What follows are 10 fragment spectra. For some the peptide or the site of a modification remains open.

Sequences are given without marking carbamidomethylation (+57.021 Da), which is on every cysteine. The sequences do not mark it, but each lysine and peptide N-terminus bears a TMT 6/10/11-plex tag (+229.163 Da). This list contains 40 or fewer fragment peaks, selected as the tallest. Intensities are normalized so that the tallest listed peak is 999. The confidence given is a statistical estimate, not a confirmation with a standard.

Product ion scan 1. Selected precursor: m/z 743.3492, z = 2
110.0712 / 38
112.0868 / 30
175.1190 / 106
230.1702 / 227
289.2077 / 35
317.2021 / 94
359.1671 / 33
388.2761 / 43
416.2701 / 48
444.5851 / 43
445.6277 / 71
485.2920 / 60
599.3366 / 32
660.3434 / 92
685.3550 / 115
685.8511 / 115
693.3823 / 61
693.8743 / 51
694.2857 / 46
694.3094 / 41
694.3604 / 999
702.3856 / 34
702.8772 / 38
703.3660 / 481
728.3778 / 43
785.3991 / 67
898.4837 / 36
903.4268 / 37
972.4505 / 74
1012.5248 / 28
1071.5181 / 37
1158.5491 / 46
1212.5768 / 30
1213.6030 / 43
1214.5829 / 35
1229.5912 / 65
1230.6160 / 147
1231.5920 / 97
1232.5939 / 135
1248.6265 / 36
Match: SVS(ph)NEGLNNSR
Chance of being right: 99%
Also possible: nothing close
Precursor error: +1.0 ppm
Explained intensity: 56%
Precursor neutral mass: 1484.684 Da
Explained peaks:
ion	m/z
R-NH3 immonium	112.0868
y1	175.1190
tag ion	230.1702
a1	289.2077
b1	317.2021
y3-NH3	359.1671
a2	388.2761
b2	416.2701
b3-H3PO4	485.2920
b4-H3PO4	599.3366
y6	660.3434
p-H3PO4++	694.3604
b5-H3PO4	728.3778
b6-H3PO4	785.3991
b7-H3PO4	898.4837
y8	903.4268
y9-H3PO4	972.4505
b8-H3PO4	1012.5248
y10-H3PO4	1071.5181
b10-H3PO4	1213.6030

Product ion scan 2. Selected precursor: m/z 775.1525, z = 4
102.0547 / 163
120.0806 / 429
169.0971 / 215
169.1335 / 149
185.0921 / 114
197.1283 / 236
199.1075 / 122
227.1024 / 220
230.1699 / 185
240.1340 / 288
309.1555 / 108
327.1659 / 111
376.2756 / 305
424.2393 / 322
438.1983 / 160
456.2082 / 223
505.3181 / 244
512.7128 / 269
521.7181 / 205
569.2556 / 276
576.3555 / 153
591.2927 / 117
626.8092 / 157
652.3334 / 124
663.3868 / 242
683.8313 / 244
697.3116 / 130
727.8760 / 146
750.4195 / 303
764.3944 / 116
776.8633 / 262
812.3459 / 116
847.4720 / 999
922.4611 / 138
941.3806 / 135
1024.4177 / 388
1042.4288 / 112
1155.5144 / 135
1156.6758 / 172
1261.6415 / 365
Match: GSGS(ph)VDETLFALPAASEPVIPSSAEK
Chance of being right: 45%
Also possible: GS(ph)GSVDETLFALPAASEPVIPSSAEK (prob. 45%)
Precursor neutral mass: 3096.581 Da
Explained peaks for the first candidate:
ion	m/z
E immonium	102.0547
F immonium	120.0806
internal-PA	169.0971
internal-PV-CO	169.1335
internal-PS	185.0921
internal-PV	197.1283
internal-EP-CO	199.1075
internal-EP	227.1024
tag ion	230.1699
internal-PAA	240.1340
internal-PAAS	327.1659
y1	376.2756
y6++	424.2393
internal-PAASE	456.2082
y2	505.3181
y3	576.3555
y4	663.3868
b5	697.3116
y5	750.4195
b6	812.3459
y6	847.4720
b7	941.3806
b8-H2O	1024.4177
b8	1042.4288
b9	1155.5144
y9	1156.6758

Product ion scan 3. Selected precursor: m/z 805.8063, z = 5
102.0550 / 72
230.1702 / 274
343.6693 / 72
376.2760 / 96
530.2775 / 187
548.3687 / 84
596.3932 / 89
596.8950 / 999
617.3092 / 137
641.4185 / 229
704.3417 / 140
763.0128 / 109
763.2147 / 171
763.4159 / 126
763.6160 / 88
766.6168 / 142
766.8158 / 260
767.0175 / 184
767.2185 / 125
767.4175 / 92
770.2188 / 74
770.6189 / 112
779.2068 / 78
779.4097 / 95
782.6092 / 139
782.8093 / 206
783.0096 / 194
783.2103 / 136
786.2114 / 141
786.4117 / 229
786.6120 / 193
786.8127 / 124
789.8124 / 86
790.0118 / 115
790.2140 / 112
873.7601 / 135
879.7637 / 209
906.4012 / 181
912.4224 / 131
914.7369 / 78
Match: AGGDSSSDSESS(ph)SSEEEKKT(ph)PPKPPAK
Chance of being right: 10%
Also possible: AGGDSSSDSES(ph)SSSEEEKKT(ph)PPKPPAK (prob. 10%); AGGDSSSDSESSSS(ph)EEEKKT(ph)PPKPPAK (prob. 10%); AGGDSSSDSESSS(ph)SEEEKKT(ph)PPKPPAK (prob. 10%); other (prob. 60%)
Precursor neutral mass: 4023.995 Da
Explained peaks for the first candidate:
ion	m/z
E immonium	102.0550
tag ion	230.1702
y1	376.2760
b4	530.2775
y6++	548.3687
y7++	596.8950
b5	617.3092
y4	641.4185
b6	704.3417
y12+++	782.8093
p-H3PO4^5	786.2114
p-H3PO4^5 isotope	786.4117
p-H3PO4^5 2nd isotope	786.6120
p-H3PO4^5 3rd isotope	786.8127
b8	906.4012

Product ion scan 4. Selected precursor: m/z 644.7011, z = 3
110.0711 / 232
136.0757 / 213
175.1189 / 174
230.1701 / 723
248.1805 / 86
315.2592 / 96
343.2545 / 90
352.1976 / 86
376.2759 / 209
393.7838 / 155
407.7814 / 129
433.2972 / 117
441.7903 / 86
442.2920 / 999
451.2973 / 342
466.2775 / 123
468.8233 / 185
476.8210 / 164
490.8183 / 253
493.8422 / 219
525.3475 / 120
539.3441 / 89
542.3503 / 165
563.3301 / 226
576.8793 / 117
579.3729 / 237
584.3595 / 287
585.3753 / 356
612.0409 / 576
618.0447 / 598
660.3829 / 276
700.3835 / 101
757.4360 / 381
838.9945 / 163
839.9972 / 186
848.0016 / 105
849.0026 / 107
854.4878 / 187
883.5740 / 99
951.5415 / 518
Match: LGGKS(ph)PPPPPPPPR
Chance of being right: 99%
Also possible: nothing close
Precursor error: +0.8 ppm
Explained intensity: 52%
Precursor neutral mass: 1931.081 Da
Explained peaks:
ion	m/z
y1	175.1189
tag ion	230.1701
a1	315.2592
b1	343.2545
y3-NH3	352.1976
b4++	407.7814
b5-H3PO4++	442.2920
y4	466.2775
b6-H3PO4++	490.8183
b7-H3PO4++	539.3441
y5	563.3301
p-H3PO4+++	612.0409
y6	660.3829
y7	757.4360
y8	854.4878
b5-H3PO4	883.5740
y9	951.5415

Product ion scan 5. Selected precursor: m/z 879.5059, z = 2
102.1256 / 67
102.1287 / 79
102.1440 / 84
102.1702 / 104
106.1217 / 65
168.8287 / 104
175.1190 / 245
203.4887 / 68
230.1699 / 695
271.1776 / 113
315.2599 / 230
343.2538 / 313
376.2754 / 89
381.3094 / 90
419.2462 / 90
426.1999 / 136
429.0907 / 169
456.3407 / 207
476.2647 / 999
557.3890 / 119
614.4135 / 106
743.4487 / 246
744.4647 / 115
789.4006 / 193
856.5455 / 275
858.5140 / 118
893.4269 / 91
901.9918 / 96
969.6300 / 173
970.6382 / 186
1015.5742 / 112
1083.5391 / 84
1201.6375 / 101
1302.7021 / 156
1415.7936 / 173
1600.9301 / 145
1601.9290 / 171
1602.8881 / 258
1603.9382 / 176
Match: LLTGELLPTDGMIR
Chance of being right: 99%
Also possible: nothing close
Precursor error: +0.7 ppm
Explained intensity: 65%
Precursor neutral mass: 1756.997 Da
Explained peaks:
ion	m/z
y1	175.1190
tag ion	230.1699
y2-NH3	271.1776
a1	315.2599
b1	343.2538
y3	419.2462
b2	456.3407
y4	476.2647
b3	557.3890
b4	614.4135
b5	743.4487
y7	789.4006
b6	856.5455
b7	969.6300
b7 isotope	970.6382
y9	1015.5742
y11	1201.6375
y12	1302.7021

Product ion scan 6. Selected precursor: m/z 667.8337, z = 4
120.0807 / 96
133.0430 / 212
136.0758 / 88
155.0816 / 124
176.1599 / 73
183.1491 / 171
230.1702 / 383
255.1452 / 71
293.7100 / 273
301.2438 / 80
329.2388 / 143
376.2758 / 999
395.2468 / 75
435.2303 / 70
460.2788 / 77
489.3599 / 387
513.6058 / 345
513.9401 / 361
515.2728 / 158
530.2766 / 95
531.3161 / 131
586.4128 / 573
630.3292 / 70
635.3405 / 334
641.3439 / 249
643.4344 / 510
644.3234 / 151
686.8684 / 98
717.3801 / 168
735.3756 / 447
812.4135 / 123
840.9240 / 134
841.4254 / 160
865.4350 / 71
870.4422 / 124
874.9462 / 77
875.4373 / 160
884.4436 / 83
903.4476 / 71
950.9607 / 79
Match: VMAADADRPMLS(ph)PGGSCGPIK
Chance of being right: 99%
Also possible: nothing close
Precursor error: +2.5 ppm
Explained intensity: 66%
Precursor neutral mass: 2667.306 Da
Explained peaks:
ion	m/z
C(cam) immonium	133.0430
internal-PG	155.0816
tag ion	230.1702
y3++	293.7100
a1	301.2438
b1	329.2388
y1	376.2758
b2	460.2788
y2	489.3599
b8++	530.2766
b3	531.3161
y3	586.4128
y4	643.4344
b10++	644.3234
b5	717.3801
b12-H3PO4++	735.3756
b14-H3PO4++	812.4135
b15-H3PO4++	840.9240
b15-H3PO4++ isotope	841.4254
b16-H3PO4++	884.4436
b7	903.4476

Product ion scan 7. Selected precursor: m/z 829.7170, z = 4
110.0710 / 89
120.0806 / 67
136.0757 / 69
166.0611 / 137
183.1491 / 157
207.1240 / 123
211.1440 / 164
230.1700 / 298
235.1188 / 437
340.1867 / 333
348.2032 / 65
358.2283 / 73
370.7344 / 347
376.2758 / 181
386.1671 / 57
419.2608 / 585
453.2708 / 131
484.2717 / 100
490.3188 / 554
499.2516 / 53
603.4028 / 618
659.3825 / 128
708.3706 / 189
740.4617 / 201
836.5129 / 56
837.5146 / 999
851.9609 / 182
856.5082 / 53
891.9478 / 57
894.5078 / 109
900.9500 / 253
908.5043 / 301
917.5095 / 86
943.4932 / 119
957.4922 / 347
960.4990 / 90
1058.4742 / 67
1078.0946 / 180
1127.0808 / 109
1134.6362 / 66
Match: QGS(ph)FTIDKPSSNIPIELIPHINK
Chance of being right: 90%
Also possible: QGSFT(ph)IDKPSSNIPIELIPHINK (prob. 10%)
Precursor error: +4.2 ppm
Explained intensity: 92%
Precursor neutral mass: 3314.839 Da
Explained peaks for the first candidate:
ion	m/z
H immonium	110.0710
F immonium	120.0806
internal-IP-CO	183.1491
internal-PH-CO	207.1240
internal-IP	211.1440
tag ion	230.1700
internal-PH	235.1188
internal-PIE	340.1867
internal-IPH	348.2032
b1	358.2283
y4++	370.7344
y1	376.2758
internal-PSSN	386.1671
y5++	419.2608
internal-IPIE	453.2708
b3-H3PO4	484.2717
y2	490.3188
internal-PSSNI	499.2516
y3	603.4028
b8-H3PO4++	659.3825
b8++	708.3706
y4	740.4617
y5	837.5146
b12-H3PO4++	851.9609
b12-H2O++	891.9478
b12++	900.9500
b13-H3PO4++	908.5043
b13++	957.4922
b7-H3PO4	960.4990
b7	1058.4742
b16-H3PO4++	1078.0946
b16++	1127.0808
b17-H3PO4++	1134.6362

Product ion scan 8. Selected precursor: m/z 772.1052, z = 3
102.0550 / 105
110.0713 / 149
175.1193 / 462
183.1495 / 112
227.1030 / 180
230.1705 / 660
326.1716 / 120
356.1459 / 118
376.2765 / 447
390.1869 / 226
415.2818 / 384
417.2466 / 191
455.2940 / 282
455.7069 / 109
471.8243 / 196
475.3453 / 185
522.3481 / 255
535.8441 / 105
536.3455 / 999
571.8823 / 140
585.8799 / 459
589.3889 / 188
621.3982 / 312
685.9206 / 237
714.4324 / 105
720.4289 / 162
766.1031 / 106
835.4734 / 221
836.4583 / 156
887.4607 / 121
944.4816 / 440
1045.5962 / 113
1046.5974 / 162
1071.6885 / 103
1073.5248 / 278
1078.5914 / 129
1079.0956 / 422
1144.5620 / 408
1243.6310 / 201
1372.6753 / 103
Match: LKELEVAEGGGQVELER
Chance of being right: 99%
Also possible: nothing close
Precursor error: -0.3 ppm
Explained intensity: 60%
Precursor neutral mass: 2313.294 Da
Explained peaks:
ion	m/z
E immonium	102.0550
y1	175.1193
tag ion	230.1705
b3++	415.2818
y3	417.2466
b4++	471.8243
b5++	536.3455
b6++	585.8799
b7++	621.3982
b8++	685.9206
b9++	714.4324
p-H2O+++	766.1031
y8	887.4607
y9	944.4816
b5	1071.6885
y10	1073.5248
y11	1144.5620
y12	1243.6310
y13	1372.6753

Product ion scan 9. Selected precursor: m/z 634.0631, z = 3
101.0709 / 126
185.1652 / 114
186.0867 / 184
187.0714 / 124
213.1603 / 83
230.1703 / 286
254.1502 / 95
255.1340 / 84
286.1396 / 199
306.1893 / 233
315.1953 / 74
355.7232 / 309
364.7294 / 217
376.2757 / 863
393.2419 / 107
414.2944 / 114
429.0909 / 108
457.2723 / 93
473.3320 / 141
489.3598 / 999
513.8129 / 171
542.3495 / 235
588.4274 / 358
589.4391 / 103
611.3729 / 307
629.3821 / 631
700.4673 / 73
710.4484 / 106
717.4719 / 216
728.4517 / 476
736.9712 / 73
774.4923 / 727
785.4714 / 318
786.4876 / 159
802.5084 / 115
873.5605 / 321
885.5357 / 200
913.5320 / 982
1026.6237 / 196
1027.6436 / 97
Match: AINTLNGLRLQTK
Chance of being right: 90%
Also possible: nothing close
Precursor error: +0.2 ppm
Explained intensity: 37%
Precursor neutral mass: 1899.167 Da
Explained peaks:
ion	m/z
Q immonium	101.0709
tag ion	230.1703
y1	376.2757
b2	414.2944
b4-H2O	611.3729
b4	629.3821
a7	885.5357
b7	913.5320
b8	1026.6237
y7-NH3	1027.6436
Probably co-isolated: ALQSVGQIVGEVLK, 3+, precursor 633.73. Ions: y2 489.3598, b3 542.3495, y3 588.4274, y4 717.4719, b5 728.4517, y5 774.4923, b6 785.4714, y6 873.5605

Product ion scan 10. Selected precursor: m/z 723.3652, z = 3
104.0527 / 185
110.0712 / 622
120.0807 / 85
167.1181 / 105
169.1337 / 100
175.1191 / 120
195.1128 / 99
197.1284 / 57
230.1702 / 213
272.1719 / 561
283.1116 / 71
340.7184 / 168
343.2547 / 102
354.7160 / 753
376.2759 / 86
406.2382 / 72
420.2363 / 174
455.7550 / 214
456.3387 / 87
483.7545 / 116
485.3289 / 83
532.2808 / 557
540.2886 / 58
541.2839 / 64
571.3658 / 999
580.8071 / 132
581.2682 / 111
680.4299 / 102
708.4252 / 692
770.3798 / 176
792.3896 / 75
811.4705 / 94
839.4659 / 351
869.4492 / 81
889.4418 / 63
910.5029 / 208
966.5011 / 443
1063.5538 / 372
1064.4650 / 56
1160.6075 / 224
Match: LLDHMAPPPVTEQAS(ph)PR
Chance of being right: 98%
Also possible: nothing close
Precursor error: +1.7 ppm
Explained intensity: 91%
Precursor neutral mass: 2167.074 Da
Explained peaks:
ion	m/z
M immonium	104.0527
H immonium	110.0712
internal-PP-CO	167.1181
internal-PV-CO	169.1337
y1	175.1191
internal-PP	195.1128
internal-PV	197.1284
tag ion	230.1702
y2	272.1719
b1	343.2547
b4++	354.7160
b5++	420.2363
b6++	455.7550
b2	456.3387
y9-H3PO4++	483.7545
y10-H3PO4++	532.2808
y5-H3PO4	540.2886
b3	571.3658
y11-H3PO4++	580.8071
y10++	581.2682
a4	680.4299
b4	708.4252
y7-H3PO4	770.3798
a5	811.4705
b5	839.4659
y8-H3PO4	869.4492
b6	910.5029
y9-H3PO4	966.5011
y10-H3PO4	1063.5538
y11-H3PO4	1160.6075

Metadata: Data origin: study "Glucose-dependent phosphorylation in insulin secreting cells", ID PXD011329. The sample was taken from Rattus norvegicus. The study asks how glucose stimulation changes protein phosphorylation and kinase activity over time in insulin-secreting rat beta-cells. INS-1E cells were exposed to high glucose (16.7 mM) or kept at low glucose (2.5 mM) for 5, 30 and 60 min. Samples were TMT10plex-multiplexed, so each run holds several conditions, and both phospho-enriched and non-enriched fractions were analysed. Proteolytic enzyme: trypsin. The data come from LTQ Orbitrap Elite.